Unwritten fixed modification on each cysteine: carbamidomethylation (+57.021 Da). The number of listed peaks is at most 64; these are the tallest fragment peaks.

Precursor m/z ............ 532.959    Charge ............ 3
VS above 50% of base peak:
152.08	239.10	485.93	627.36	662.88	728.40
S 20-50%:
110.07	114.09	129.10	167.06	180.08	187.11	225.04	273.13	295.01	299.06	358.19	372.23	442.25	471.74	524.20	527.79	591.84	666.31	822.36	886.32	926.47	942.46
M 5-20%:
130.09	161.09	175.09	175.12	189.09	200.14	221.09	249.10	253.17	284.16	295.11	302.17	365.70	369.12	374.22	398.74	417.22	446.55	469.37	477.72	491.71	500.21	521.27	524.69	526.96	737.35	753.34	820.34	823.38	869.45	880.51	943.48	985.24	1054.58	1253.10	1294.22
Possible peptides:
* (ac)-VMAAKKGPGPGGGVSGGK (90%)
Modified residues: acetylation on the N-terminus | Elemental formula: C68H117N21O21S | Share of listed intensity explained: 39% | Bond coverage: 8 of 17 | Source protein: Arf-GAP domain and FG repeat-containing protein 2 (AGFG2, O95081) | Protein positions: 2-19 | Measured neutral mass: 1595.855 Da | Order taken from the database: P8-G9, P10-K18
Explained peaks:
662.88 y16++
485.93 y17+++
728.40 y17++
627.36 y15++
129.10 y1-H2O
591.84 y14++
442.25 y16+++
926.47 y12
114.09 a1
273.13 b2
187.11 y2-NH3
527.79 y13++
358.19 y9++
869.45 y11
1054.58 y13
130.09 y1-NH3
526.96 prec-H2O+++

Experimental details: Species sampled: Homo sapiens. Proteolysis: trypsin. Fragmentation technique: HCD.